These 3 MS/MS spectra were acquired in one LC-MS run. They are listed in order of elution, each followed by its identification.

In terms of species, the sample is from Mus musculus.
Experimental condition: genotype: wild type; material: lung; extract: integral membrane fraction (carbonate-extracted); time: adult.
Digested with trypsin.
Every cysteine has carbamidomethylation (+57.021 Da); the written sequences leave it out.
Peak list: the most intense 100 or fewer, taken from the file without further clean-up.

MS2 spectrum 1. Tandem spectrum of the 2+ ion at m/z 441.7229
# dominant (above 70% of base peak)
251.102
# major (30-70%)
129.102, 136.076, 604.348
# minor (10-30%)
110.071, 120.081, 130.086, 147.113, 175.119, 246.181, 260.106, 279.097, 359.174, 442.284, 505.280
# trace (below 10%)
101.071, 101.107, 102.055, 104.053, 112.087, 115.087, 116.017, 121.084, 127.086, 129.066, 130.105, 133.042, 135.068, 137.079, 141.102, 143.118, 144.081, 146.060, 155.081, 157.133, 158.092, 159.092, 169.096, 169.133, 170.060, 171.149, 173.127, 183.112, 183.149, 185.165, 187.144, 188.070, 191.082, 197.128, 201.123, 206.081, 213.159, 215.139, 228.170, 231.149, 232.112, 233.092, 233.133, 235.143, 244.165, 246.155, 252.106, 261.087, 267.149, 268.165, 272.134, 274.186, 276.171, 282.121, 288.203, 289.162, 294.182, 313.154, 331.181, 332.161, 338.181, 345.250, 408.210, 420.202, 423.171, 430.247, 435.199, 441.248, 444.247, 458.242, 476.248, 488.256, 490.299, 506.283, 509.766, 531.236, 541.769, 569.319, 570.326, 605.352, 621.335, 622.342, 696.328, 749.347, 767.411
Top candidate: DYVCVVK - 0.99
Modified residues: only the fixed ones; Error: -0.5 ppm; Matched intensity: 61%
Ions assigned: 101.107 -> imm. K, 129.102 -> y1-H2O, 130.086 -> y1-NH3, 130.105 -> y1-H2O M+1, 133.042 -> imm. C(cam), 136.076 -> imm. Y, 137.079 -> imm. Y M+1, 147.113 -> y1, 228.170 -> y2-H2O, 232.112 -> internal VC-CO, 246.181 -> y2, 251.102 -> a2, 252.106 -> a2 M+1, 260.106 -> internal VC, 261.087 -> b2-H2O, 279.097 -> b2, 345.250 -> y3, 359.174 -> internal VCV, 423.171 -> internal YVC, 458.242 -> internal VCVV, 488.256 -> y4-NH3, 505.280 -> y4, 506.283 -> y4 M+1, 604.348 -> y5, 605.352 -> y5 M+1, 767.411 -> y6

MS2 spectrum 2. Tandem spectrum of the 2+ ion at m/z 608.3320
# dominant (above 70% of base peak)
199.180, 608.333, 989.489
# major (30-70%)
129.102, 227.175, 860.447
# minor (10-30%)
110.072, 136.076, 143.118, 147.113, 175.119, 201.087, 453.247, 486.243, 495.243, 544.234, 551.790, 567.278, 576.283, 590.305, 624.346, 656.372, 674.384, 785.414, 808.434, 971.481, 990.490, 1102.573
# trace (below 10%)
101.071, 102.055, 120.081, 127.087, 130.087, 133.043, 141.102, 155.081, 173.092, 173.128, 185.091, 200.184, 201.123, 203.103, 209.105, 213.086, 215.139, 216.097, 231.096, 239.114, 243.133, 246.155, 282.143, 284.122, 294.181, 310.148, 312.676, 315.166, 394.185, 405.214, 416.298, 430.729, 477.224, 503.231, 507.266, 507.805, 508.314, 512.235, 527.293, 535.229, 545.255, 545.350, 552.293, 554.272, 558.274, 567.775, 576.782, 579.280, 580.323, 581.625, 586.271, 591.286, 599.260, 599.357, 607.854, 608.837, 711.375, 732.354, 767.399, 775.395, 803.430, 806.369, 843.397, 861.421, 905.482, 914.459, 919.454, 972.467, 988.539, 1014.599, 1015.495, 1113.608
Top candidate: LLEGEEERLK - 0.99
Modified residues: none; Error: -1.0 ppm; Matched intensity: 54%
Ions assigned: 102.055 -> imm. E, 129.102 -> y1-H2O, 130.087 -> y1-NH3, 147.113 -> y1, 199.180 -> a2, 200.184 -> a2 M+1, 215.139 -> internal LE-CO, 227.175 -> b2, 243.133 -> internal LE, 416.298 -> y3, 430.729 -> y7++, 486.243 -> y8-H2O++, 495.243 -> y8++, 544.234 -> internal EEER, 551.790 -> y9++, 552.293 -> y9++ M+1, 608.333 -> parent++, 608.837 -> parent++ M+1, 656.372 -> y5-H2O, 674.384 -> y5, 785.414 -> y6-H2O, 803.430 -> y6, 860.447 -> y7, 971.481 -> y8-H2O, 972.467 -> y8-NH3, 989.489 -> y8, 990.490 -> y8 M+1, 1102.573 -> y9
Likely co-fragmented peptide: KYQEQELPPSPPSAPR/3 at m/z 608.65, with 175.119 -> y1, 527.293 -> y5, 624.346 -> y6, 711.375 -> y7, 806.369 -> b6, 808.434 -> y8, 905.482 -> y9, 919.454 -> b7

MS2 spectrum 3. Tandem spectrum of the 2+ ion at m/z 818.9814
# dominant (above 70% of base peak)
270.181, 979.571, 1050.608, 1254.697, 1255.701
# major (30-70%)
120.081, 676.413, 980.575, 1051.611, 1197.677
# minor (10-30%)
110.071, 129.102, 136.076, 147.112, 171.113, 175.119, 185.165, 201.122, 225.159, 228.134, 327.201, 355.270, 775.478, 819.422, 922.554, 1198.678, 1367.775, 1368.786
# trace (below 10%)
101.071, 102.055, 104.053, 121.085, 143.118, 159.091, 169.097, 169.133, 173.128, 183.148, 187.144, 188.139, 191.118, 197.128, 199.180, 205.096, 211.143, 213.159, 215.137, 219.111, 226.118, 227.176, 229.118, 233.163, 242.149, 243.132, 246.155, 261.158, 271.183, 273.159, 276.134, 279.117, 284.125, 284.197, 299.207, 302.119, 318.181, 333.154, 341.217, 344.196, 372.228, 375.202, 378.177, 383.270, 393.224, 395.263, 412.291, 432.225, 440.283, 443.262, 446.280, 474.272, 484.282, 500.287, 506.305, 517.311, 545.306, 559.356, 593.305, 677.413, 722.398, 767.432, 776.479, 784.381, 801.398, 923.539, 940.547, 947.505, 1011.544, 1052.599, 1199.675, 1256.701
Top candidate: LGVIGFAGFVGLLFAR - 0.99
Modified residues: none; Error: -1.1 ppm; Matched intensity: 69%
Ions assigned: 120.081 -> imm. F, 121.085 -> imm. F M+1, 143.118 -> a2, 171.113 -> b2, 175.119 -> y1, 185.165 -> internal VI-CO, 191.118 -> internal FA-CO, 199.180 -> internal LL-CO, 205.096 -> internal GF, 213.159 -> internal VI, 219.111 -> internal FA, 227.176 -> internal LL, 233.163 -> internal LF-CO, 246.155 -> y2, 261.158 -> internal LF, 270.181 -> b3, 271.183 -> b3 M+1, 276.134 -> internal GFA, 284.197 -> internal GLL, 318.181 -> internal IGF, 327.201 -> internal GVIG, 333.154 -> internal GFAG, 375.202 -> internal AGFV, 393.224 -> y3, 412.291 -> a5, 440.283 -> b5, 506.305 -> y4, 676.413 -> y6, 677.413 -> y6 M+1, 775.478 -> y7, 776.479 -> y7 M+1, 922.554 -> y8, 979.571 -> y9, 980.575 -> y9 M+1, 1050.608 -> y10, 1051.611 -> y10 M+1, 1197.677 -> y11, 1198.678 -> y11 M+1, 1199.675 -> y11 M+2, 1254.697 -> y12, 1255.701 -> y12 M+1, 1256.701 -> y12 M+2, 1367.775 -> y13, 1368.786 -> y13 M+1